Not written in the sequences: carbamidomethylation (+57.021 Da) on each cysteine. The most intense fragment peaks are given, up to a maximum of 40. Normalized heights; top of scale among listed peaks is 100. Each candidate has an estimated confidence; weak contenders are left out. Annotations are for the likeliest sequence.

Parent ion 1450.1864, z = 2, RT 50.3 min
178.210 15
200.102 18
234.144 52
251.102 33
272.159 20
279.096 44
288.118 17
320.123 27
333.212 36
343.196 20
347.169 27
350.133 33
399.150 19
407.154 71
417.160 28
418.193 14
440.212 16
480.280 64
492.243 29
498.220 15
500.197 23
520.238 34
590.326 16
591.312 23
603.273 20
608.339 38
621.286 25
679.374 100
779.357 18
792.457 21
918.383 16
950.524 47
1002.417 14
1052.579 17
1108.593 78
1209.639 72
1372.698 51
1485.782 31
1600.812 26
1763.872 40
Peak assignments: 200.10 (internal-AQ); 234.14 (y2); 251.10 (a2); 272.16 (internal-GLT); 279.10 (b2); 288.12 (internal-TGE); 333.21 (y3); 343.20 (internal-AGLT); 347.17 (internal-AQF); 350.13 (b3); 407.15 (b4); 417.16 (internal-TGEE); 480.28 (y4); 492.24 (a5); 520.24 (b5); 590.33 (y5-H2O); 591.31 (y5-NH3); 603.27 (b6-H2O); 608.34 (y5); 621.29 (b6); 679.37 (y6); 792.46 (y7); 918.38 (b9-H2O); 950.52 (y9); 1108.59 (y11); 1209.64 (y12); 1372.70 (y13); 1485.78 (y14); 1600.81 (y15); 1763.87 (y16)
Leading candidate: DYAGLTGEETVYDLYTGTGTIAQFVSK [firm]
PTMs: none
Formula: C130H195N29O46
Calculated monoisotopic mass: 2898.3811 Da
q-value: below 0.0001
Protein: RNA methyltransferase, TrmA family (Fjoh_2500, A5FGZ1)
Position in protein: 317-343
Organism: Flavobacterium johnsoniae
Observed mass: 2898.358 Da
Order not fixed by the main ion series: D1-Y2, G7-V11, G17-T18, G19-T20, S26-K27

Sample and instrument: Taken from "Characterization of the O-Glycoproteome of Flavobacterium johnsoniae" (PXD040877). Species of origin: Flavobacterium johnsoniae UW101. Conditions of this sample: strain: UW101; material: soluble fraction; extract: SDS-PAGE gel bands, trypsin digest. Proteins were digested with trypsin. Instrument of acquisition: Orbitrap Fusion Lumos.